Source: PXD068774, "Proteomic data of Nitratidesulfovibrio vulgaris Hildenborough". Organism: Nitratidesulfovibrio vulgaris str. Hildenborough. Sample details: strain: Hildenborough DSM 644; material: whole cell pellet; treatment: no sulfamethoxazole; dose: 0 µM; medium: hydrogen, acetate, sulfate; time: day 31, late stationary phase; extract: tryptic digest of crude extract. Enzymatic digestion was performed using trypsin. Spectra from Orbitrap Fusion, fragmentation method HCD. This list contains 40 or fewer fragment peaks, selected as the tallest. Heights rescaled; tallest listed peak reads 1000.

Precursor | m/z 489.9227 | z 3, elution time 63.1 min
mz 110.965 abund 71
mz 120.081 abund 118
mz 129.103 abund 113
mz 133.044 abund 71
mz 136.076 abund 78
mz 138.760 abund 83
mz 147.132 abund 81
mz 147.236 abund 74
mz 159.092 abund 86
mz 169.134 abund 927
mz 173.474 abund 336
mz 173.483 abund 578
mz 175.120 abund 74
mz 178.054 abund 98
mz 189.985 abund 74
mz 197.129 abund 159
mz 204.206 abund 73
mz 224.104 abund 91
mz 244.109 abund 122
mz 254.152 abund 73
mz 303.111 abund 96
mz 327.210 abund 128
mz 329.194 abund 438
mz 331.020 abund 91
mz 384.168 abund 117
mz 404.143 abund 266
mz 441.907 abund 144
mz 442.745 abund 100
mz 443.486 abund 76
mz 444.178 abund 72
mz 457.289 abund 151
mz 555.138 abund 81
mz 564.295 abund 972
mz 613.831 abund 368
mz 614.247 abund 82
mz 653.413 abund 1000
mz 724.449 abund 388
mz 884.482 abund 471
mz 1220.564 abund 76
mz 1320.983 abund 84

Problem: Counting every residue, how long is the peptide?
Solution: The peptide has 14 residues.

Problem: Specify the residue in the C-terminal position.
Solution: Arginine, written R.

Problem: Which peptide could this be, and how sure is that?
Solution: GSPVGWC(cam)APVKPGR
Probability correct: 99%

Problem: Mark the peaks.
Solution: {"immonium C(cam)": 133.044, "immonium W": 159.092, "int(PV-CO)": 169.134, "y1+": 175.120, "int(PV)": 197.129, "b3-H2O+": 224.104, "int(GW)": 244.109, "int(PVG)": 254.152, "y6++": 327.210, "y3+": 329.194, "int(GWC(cam))": 404.143, "y12+++": 441.907, "y8++": 442.745, "y4+": 457.289, "y10++": 564.295, "y11++": 613.831, "y6+": 653.413, "y7+": 724.449, "y8+": 884.482}